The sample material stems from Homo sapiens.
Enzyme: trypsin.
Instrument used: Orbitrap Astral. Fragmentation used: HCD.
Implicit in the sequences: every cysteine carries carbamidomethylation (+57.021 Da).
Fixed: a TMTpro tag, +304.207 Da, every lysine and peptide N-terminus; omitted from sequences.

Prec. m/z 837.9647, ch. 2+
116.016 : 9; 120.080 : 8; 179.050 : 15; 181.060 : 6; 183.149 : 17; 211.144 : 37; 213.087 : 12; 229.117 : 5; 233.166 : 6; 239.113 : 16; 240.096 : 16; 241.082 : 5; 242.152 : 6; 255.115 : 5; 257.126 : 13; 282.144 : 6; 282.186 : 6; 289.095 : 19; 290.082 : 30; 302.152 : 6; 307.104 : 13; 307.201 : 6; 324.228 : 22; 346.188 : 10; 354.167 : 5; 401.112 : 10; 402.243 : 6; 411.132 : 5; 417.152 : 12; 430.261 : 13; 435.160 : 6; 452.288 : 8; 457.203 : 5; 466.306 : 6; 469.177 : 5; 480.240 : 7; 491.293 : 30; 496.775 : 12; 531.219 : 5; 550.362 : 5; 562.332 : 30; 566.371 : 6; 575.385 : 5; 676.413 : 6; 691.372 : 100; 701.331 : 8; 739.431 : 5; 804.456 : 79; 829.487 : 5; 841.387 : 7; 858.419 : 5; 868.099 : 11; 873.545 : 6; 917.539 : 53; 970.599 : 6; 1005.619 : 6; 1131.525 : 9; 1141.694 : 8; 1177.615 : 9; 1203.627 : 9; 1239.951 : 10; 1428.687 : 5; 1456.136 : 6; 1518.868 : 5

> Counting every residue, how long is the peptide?
It has 11 residues.

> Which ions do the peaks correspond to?
179.050 -> y1, 183.149 -> internal LP-CO, 211.144 -> internal LP, 257.126 -> internal QQ, 289.095 -> y2-H2O, 290.082 -> y2-NH3, 307.104 -> y2, 324.228 -> internal LLP, 417.152 -> y3-H2O, 435.160 -> y3, 452.288 -> internal PLLQ, 491.293 -> b1, 531.219 -> y4-NH3, 562.332 -> b2, 691.372 -> b3, 804.456 -> b4, 917.539 -> b5

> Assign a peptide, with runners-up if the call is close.
WAELLPLLQQC
How sure: confident, 99%